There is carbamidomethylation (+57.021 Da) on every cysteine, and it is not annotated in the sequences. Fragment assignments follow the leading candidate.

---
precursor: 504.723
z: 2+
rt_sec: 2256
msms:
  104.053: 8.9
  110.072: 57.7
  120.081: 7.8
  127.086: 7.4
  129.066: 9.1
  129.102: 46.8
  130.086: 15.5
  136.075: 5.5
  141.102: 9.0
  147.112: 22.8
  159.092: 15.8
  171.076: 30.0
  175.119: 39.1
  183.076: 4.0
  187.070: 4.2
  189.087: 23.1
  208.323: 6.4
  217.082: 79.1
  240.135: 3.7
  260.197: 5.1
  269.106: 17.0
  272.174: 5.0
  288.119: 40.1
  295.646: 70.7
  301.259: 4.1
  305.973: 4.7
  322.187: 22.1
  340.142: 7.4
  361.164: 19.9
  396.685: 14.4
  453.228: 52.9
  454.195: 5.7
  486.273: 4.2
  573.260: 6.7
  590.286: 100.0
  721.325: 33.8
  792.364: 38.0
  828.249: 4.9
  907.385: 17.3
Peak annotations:
175.119 → y1
322.187 → y2
453.228 → y3
590.286 → y4
295.646 → y4^2+
721.325 → y5
361.164 → y5^2+
792.364 → y6
396.685 → y6^2+
907.385 → y7
454.195 → y7^2+
217.082 → b2
288.119 → b3
573.260 → y4-17
189.087 → a2
187.070 → internal DA
269.106 → internal MH
340.142 → internal AMH
104.053 → immonium M
110.072 → immonium H
120.081 → immonium F
Likeliest peptide: TDAMHMFR
Assignment confidence: very strong, 99%
PTMs: none
Molecular formula: C42H65N13O12S2
Calculated mass: 1007.4317 Da
Matched intensity: 77%
Backbone bonds with an ion: 7 of 7
Source protein: Sodium/mannose cotransporter SLC5A10 (SLC5A10, A0PJK1)
Protein positions: 247-254

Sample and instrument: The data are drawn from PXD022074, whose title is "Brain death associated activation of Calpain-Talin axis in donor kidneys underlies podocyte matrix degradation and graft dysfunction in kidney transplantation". Organism of origin: Homo sapiens. The sample: run type: fraction series; material: kidney cortex biopsy, pooled; fraction: gel slice 10. The proteins were cleaved with trypsin. Source instrument: Q Exactive HF.